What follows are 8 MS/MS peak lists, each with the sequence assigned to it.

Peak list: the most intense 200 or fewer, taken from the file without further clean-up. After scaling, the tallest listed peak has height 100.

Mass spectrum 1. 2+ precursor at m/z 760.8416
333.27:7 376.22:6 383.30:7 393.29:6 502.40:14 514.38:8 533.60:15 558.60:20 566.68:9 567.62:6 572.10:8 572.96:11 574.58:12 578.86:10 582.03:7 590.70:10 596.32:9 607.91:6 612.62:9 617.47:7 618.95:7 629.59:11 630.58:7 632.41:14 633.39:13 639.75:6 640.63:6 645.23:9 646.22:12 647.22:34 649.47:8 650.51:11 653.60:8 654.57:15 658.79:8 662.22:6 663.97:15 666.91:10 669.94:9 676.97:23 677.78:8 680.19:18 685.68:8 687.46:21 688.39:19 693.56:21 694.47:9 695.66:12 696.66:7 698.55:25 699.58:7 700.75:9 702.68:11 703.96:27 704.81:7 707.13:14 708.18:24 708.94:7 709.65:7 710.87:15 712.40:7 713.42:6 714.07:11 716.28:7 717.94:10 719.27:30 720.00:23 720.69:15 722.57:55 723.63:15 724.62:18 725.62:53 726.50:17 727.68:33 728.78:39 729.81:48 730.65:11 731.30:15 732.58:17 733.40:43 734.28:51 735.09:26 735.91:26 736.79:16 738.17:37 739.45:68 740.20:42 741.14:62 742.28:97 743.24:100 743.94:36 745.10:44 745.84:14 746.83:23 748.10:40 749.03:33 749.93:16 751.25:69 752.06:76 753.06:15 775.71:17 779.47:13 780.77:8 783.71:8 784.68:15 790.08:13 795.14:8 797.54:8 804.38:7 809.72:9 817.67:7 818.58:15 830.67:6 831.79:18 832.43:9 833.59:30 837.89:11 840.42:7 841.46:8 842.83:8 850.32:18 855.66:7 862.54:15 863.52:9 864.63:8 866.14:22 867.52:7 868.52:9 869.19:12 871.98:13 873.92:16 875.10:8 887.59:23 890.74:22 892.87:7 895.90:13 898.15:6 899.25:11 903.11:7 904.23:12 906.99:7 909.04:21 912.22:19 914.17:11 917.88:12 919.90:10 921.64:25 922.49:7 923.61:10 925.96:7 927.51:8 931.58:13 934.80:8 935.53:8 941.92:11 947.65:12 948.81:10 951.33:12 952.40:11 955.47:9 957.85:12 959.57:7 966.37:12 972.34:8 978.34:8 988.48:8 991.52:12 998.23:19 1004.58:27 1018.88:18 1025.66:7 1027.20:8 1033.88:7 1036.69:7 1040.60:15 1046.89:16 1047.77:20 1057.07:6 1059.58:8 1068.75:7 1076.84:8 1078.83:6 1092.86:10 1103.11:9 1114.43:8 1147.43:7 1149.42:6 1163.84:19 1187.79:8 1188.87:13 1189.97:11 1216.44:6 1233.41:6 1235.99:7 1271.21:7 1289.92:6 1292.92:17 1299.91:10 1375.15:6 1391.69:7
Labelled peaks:
333.27,y3 +TGR
647.22,y12^2+
752.06,precursor-H2O^2+
First choice: VEESEEDLDAATGR
Est. probability: 90%
Elemental formula: C60H97N17O29
Monoisotopic mass: 1519.6638 Da
Intensity explained: 4%
Bonds covered: 2 of 13
Taxon: Selaginella moellendorffii

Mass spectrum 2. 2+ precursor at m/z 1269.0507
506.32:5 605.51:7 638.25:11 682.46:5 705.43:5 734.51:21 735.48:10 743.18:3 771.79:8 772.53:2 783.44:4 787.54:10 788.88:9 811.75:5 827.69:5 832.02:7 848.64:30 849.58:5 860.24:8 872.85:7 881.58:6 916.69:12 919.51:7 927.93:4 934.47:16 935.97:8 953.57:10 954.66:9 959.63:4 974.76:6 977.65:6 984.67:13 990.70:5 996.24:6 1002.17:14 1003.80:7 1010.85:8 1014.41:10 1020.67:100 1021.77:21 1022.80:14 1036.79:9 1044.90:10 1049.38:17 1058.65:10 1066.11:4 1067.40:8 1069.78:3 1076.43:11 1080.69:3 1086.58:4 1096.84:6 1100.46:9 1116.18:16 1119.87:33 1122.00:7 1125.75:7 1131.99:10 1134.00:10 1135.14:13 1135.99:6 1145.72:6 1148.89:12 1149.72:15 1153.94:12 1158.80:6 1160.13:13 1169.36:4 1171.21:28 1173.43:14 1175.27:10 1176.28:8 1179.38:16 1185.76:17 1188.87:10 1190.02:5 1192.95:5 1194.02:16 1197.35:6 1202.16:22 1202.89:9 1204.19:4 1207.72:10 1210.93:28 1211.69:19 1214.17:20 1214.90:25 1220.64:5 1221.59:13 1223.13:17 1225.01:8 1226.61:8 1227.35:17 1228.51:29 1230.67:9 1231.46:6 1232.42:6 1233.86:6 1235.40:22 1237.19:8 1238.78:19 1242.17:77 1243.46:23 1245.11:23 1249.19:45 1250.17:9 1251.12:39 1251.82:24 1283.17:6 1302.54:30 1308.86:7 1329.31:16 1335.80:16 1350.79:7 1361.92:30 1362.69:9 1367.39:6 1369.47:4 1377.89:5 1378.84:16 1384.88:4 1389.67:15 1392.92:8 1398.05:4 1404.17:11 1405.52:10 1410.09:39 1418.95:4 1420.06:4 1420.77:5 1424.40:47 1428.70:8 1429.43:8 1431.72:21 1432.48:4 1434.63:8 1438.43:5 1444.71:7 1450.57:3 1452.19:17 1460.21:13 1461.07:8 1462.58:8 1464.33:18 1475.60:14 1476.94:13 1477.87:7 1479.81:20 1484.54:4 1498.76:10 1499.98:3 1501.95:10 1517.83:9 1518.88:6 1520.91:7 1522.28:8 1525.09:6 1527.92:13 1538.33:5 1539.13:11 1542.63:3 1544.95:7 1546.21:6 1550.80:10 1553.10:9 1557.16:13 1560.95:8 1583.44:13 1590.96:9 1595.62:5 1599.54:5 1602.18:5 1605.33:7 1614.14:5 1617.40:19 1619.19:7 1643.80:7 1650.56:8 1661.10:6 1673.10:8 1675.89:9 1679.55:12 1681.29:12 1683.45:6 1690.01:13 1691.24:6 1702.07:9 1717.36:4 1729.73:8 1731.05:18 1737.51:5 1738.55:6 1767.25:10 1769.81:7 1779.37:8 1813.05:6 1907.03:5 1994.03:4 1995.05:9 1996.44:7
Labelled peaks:
734.51,y6
848.64,y7 +N
1020.67,y9 +GD
1119.87,y10 +V
1361.92,y12 +LE
1476.94,y13 +D
1907.03,y17
1994.03,y18 +S
990.70,b10
1418.95,b14
1517.83,b15 +V
1690.01,b17 +GD
735.48,y6 iso1
849.58,y7 iso1
1021.77,y9 iso1
1477.87,y13 iso1
1518.88,b15 iso1
First choice: VTGNTASEDDADLEVGDNPDEFAR
Est. probability: 90%
Elemental formula: C103H157N29O46
Monoisotopic mass: 2536.0837 Da
Intensity explained: 14%
Bonds covered: 9 of 23

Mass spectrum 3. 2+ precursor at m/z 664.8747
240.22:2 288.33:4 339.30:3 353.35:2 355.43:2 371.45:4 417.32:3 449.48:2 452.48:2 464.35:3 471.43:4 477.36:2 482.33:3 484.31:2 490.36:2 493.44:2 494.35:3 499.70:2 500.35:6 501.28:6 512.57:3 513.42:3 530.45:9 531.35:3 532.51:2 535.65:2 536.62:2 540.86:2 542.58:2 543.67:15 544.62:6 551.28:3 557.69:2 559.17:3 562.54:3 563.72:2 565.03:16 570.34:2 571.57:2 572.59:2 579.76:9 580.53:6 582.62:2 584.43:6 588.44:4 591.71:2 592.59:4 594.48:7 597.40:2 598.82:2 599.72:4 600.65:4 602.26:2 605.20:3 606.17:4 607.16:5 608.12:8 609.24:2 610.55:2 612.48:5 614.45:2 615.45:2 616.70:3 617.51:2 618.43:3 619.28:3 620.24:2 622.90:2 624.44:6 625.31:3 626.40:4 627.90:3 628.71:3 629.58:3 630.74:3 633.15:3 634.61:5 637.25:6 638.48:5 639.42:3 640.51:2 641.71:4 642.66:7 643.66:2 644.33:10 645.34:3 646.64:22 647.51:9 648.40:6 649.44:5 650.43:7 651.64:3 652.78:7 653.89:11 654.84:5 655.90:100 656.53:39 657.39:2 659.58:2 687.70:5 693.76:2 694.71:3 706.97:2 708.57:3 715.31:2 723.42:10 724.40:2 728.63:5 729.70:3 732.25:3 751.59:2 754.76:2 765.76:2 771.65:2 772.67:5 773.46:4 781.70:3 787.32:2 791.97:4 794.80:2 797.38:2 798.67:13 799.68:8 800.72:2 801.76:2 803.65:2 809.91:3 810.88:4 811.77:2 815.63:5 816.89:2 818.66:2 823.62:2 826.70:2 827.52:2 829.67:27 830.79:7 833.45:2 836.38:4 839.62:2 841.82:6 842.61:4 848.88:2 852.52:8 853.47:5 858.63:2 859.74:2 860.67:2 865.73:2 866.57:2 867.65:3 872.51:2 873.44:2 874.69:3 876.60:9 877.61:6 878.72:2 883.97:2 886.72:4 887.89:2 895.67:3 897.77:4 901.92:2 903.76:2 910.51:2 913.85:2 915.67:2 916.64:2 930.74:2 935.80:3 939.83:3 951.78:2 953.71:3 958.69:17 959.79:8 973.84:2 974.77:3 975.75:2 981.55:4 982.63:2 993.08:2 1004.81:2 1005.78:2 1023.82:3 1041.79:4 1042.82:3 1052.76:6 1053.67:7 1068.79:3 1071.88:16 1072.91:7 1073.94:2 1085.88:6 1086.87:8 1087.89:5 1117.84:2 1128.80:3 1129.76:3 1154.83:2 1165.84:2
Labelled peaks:
288.33,y2 +LR
417.32,y3 +E
530.45,y4 +L
772.67,y6 +LE
829.67,y7 +G
958.69,y8 +E
1071.88,y9 +L
371.45,b3 +EKL
500.35,b4 +E
1041.79,b9
353.35,b3-H2O
895.67,b8-NH3
655.90,precursor-H2O^2+
531.35,y4 iso1
830.79,y7 iso1
959.79,y8 iso1
1042.82,b9 iso1
1072.91,y9 iso1
First choice: EKLEGLELELR
Est. probability: 99%
Elemental formula: C58H101N15O20
Monoisotopic mass: 1327.7347 Da
Intensity explained: 25%
Bonds covered: 7 of 10
Taxon: Selaginella moellendorffii

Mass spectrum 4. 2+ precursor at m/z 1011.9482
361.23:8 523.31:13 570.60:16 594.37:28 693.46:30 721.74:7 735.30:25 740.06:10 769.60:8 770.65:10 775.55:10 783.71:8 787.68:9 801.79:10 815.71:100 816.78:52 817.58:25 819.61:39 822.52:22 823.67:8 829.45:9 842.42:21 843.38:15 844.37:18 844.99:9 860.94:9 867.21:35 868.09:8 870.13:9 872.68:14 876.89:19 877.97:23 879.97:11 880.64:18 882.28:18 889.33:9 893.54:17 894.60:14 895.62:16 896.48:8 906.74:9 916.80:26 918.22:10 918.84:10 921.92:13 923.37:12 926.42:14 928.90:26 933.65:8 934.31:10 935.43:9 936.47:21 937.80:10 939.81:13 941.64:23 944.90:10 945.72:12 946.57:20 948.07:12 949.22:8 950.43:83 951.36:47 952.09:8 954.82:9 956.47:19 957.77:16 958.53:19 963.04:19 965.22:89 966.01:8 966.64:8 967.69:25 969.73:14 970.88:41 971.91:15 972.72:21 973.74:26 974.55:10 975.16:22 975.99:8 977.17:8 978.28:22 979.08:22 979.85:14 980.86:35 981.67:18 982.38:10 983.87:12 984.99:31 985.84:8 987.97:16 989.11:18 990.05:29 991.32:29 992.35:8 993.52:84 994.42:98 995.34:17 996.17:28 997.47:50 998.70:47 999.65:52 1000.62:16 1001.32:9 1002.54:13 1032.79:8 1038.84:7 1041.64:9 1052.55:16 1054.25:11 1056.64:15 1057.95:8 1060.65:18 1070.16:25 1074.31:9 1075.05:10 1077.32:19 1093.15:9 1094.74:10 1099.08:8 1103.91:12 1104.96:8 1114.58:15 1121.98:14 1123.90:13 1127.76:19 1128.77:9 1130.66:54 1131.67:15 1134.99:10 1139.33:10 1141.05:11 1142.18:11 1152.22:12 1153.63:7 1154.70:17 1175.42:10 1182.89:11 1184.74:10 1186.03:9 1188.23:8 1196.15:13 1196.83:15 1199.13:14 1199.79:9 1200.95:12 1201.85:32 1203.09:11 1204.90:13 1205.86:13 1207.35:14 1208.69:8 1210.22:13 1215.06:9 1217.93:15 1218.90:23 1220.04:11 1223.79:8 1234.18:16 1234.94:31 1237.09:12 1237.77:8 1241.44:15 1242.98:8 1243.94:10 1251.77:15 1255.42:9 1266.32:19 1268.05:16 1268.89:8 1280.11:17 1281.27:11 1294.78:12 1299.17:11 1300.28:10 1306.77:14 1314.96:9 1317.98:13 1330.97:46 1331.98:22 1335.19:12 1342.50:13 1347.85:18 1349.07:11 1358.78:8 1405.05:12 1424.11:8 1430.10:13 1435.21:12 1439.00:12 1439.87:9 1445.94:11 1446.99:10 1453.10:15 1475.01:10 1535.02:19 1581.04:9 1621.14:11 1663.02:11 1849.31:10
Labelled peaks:
819.61,y7
1130.66,y10 +DPV
1201.85,y11 +A
1330.97,y12 +E
523.31,b4
594.37,b5 +A
693.46,b6 +V
822.52,b7 +E
893.54,b8 +A
1184.74,y11-NH3
823.67,b7 iso1
1131.67,y10 iso1
1331.98,y12 iso1
First choice: (+42.01)-M(+15.99)M(+15.99)EGAVEADPVSTAAQWR
Est. probability: 90%
Elemental formula: C84H131N23O31S2
Monoisotopic mass: 2021.8823 Da
Intensity explained: 10%
Bonds covered: 6 of 17
Taxon: Selaginella moellendorffii

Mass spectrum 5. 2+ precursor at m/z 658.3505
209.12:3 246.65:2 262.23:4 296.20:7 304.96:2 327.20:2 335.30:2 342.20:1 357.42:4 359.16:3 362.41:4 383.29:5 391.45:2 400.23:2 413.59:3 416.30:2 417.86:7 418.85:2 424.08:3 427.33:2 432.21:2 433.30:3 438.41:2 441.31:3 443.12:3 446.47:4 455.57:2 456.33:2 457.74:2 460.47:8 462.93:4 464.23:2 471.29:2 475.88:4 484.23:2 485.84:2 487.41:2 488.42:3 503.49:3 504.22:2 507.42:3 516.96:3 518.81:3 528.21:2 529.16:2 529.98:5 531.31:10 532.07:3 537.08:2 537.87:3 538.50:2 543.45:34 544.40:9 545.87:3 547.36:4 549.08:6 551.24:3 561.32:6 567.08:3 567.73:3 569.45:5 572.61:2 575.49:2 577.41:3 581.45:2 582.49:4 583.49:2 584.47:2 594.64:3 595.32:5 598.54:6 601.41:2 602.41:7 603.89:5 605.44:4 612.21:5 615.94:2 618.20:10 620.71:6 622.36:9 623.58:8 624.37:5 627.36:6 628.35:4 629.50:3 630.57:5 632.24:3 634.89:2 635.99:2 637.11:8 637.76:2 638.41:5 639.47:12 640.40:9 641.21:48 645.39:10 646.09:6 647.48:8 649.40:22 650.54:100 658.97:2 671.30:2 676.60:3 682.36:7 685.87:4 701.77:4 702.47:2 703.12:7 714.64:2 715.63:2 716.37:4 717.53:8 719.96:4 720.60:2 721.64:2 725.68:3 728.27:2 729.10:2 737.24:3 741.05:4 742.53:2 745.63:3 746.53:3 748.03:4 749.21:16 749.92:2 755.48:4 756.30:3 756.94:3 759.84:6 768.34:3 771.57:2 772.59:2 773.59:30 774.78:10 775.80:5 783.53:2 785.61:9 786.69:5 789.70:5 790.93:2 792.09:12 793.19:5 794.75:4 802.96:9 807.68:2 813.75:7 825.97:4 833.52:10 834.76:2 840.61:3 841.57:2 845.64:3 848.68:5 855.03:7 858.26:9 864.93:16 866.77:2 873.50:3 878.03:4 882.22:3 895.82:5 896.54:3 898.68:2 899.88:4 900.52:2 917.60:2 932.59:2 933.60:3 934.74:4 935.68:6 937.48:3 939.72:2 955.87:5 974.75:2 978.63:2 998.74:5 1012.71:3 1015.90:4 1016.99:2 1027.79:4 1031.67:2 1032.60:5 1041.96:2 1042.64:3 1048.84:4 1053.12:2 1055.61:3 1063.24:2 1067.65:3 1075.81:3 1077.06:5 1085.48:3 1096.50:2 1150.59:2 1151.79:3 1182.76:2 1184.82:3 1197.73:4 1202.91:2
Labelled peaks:
446.47,y4
543.45,y5 +P
785.61,y7 +EI
898.68,y8 +L
531.31,b4
773.59,b6 +EI
639.47,y6-NH3
400.23,b3-H2O
755.48,b6-H2O
649.40,precursor-H2O^2+
544.40,y5 iso1
774.78,b6 iso1
786.69,y7 iso1
First choice: (+42.01)-M(+15.99)DLLEIPSIAR
Est. probability: 85%
Elemental formula: C57H98N14O19S
Monoisotopic mass: 1314.6853 Da
Intensity explained: 15%
Bonds covered: 4 of 10
Taxon: Selaginella moellendorffii

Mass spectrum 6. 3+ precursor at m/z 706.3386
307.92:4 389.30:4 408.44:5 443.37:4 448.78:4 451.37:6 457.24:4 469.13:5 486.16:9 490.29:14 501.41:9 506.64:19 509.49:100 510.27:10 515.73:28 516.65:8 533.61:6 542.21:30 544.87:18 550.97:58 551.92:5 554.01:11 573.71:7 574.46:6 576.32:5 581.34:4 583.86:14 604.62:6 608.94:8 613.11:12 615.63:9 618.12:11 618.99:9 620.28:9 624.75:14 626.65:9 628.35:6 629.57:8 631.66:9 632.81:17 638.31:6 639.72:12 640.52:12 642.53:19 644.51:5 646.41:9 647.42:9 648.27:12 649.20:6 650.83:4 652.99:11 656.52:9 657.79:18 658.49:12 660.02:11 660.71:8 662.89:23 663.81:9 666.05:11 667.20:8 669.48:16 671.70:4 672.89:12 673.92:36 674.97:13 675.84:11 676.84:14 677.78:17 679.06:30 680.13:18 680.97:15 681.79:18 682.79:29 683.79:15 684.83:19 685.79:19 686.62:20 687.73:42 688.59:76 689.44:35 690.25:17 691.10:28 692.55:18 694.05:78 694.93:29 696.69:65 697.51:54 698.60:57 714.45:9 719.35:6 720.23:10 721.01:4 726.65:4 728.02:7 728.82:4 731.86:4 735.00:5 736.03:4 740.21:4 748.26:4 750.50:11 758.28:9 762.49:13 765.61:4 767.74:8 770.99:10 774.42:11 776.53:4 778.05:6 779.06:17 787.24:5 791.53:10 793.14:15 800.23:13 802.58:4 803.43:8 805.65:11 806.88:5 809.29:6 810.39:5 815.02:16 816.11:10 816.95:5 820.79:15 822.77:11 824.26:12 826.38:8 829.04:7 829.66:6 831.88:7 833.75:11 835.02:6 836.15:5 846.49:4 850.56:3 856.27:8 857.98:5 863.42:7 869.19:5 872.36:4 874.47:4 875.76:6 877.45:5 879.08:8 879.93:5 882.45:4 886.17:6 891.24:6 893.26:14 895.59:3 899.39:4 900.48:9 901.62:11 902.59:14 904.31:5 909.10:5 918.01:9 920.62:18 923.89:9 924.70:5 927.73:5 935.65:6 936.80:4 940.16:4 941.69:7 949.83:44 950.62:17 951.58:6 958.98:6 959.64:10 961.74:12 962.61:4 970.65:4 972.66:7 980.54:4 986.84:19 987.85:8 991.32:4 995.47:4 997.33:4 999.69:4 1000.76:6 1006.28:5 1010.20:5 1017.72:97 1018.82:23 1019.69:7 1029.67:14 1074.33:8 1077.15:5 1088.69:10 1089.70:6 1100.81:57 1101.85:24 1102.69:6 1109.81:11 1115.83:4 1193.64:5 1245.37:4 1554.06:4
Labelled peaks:
490.29,y4
920.62,y8
1017.72,y9 +P
509.49,y9^2+
1088.69,y10 +A
544.87,y10^2+
608.94,y11^2+ +Q
902.59,y16^2+
901.62,b8
550.97,b10^2+ +QA
1018.82,y9 iso1
1089.70,y10 iso1
First choice: AELEKNESQAPSDDISQQK
Est. probability: 90%
Elemental formula: C86H141N25O37
Monoisotopic mass: 2115.9920 Da
Intensity explained: 15%
Bonds covered: 6 of 18
Taxon: Selaginella moellendorffii

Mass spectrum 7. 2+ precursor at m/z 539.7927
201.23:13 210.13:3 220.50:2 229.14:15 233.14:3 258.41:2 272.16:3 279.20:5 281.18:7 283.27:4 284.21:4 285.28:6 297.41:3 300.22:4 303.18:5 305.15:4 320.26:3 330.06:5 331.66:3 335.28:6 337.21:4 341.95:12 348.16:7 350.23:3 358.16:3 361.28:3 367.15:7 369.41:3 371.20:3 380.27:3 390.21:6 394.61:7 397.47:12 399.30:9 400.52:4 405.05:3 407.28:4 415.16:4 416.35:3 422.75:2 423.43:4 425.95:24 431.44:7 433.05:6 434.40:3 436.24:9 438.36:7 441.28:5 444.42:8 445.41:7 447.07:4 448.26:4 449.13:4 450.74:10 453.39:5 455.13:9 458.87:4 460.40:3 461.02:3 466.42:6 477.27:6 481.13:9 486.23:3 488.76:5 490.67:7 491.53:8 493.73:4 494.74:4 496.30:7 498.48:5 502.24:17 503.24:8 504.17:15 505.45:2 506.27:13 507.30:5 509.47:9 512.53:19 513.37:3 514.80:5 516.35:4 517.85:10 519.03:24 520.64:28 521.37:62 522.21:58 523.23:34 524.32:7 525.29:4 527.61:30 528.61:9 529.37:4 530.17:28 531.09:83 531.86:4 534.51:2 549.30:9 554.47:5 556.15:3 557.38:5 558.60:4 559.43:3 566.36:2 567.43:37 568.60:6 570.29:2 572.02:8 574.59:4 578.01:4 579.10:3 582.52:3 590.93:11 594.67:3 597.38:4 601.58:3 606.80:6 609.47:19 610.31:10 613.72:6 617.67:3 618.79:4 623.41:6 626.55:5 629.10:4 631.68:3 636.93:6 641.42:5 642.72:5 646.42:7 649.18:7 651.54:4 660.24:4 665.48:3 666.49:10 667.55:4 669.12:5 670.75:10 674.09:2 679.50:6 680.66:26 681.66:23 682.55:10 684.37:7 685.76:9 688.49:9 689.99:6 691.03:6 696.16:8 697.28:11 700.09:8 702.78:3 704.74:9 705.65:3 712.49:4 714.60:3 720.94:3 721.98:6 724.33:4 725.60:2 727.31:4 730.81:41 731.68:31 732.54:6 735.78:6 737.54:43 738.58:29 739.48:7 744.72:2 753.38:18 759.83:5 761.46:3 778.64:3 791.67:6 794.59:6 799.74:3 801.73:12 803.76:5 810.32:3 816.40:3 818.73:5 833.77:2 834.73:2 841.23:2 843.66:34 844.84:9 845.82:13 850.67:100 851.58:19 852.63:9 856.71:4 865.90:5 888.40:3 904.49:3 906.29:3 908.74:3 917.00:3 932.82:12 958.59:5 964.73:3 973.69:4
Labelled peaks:
438.36,y4
567.43,y5 +E
680.66,y6 +I
737.54,y7 +G
850.67,y8 +L
425.95,y8^2+
229.14,b2 +DI
399.30,b4 +LG
512.53,b5 +I
932.82,b9
201.23,a2
531.09,precursor-H2O^2+
513.37,b5 iso1
568.60,y5 iso1
851.58,y8 iso1
First choice: DILGIEAGYK
Est. probability: 99%
Elemental formula: C49H79N11O16
Monoisotopic mass: 1077.5706 Da
Intensity explained: 23%
Bonds covered: 6 of 9
Taxon: Selaginella moellendorffii

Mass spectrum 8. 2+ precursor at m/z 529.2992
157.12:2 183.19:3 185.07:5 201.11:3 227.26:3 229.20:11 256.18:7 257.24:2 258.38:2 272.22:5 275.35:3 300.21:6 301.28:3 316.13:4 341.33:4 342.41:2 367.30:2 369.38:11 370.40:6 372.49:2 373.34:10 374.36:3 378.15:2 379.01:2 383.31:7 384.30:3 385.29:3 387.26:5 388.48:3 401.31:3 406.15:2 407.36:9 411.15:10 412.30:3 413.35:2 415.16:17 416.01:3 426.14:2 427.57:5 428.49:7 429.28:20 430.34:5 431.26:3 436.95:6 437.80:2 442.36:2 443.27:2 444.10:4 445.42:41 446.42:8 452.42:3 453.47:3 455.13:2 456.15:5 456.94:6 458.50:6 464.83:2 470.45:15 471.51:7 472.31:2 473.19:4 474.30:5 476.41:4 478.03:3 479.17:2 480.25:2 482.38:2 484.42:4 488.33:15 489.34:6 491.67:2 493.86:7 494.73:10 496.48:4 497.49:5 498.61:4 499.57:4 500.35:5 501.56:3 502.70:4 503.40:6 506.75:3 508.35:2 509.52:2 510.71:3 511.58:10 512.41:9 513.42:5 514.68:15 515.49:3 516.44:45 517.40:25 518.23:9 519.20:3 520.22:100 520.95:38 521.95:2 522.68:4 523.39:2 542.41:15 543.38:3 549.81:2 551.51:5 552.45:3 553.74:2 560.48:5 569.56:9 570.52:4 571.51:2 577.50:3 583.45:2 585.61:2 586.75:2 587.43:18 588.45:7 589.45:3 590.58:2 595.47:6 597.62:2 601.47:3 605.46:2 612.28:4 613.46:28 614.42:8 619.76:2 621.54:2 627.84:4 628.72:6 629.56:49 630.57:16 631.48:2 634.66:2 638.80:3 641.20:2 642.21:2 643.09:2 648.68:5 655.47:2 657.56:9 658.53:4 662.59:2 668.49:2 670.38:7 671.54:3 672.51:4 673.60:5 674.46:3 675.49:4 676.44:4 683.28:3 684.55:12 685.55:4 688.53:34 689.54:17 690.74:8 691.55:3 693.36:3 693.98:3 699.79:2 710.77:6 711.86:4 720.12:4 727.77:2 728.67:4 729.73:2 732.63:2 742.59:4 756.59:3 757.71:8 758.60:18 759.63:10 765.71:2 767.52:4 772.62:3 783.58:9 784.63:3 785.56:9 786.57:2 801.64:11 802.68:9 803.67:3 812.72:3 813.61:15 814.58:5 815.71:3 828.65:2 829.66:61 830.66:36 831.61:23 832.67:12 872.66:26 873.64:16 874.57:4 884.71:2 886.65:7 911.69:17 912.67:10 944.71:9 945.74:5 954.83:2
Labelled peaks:
275.35,y2 +QK
445.42,y4 +GL
516.44,y5 +A
629.56,y6 +L
758.60,y7 +E
829.66,y8 +A
944.71,y9 +D
229.20,b2 +LD
429.28,b4 +AE
542.41,b5 +L
613.46,b6 +A
783.58,b8 +GL
911.69,b9 +Q
595.47,b6-H2O
401.31,a4
520.22,precursor-H2O^2+
430.34,b4 iso1
446.42,y4 iso1
543.38,b5 iso1
614.42,b6 iso1
630.57,y6 iso1
759.63,y7 iso1
784.63,b8 iso1
830.66,y8 iso1
912.67,b9 iso1
945.74,y9 iso1
First choice: LDAELAGLQK
Est. probability: 99%
Elemental formula: C46H80N12O16
Monoisotopic mass: 1056.5815 Da
Intensity explained: 36%
Bonds covered: 8 of 9
Taxon: Selaginella moellendorffii

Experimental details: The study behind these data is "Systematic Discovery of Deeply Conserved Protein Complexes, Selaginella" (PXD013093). Organism of origin: Selaginella moellendorffii. Co-fractionation mass spectrometry of a native protein extract from the spike moss Selaginella moellendorffii to discover conserved protein complexes. One extract from green tissue was separated by size exclusion chromatography and by a triple-column ion exchange series, and each fraction was analysed by LC-MS/MS. Enzyme used for proteolysis: trypsin. Analysis was carried out on Orbitrap Fusion Lumos. Fragment tolerance: 0.5 m/z.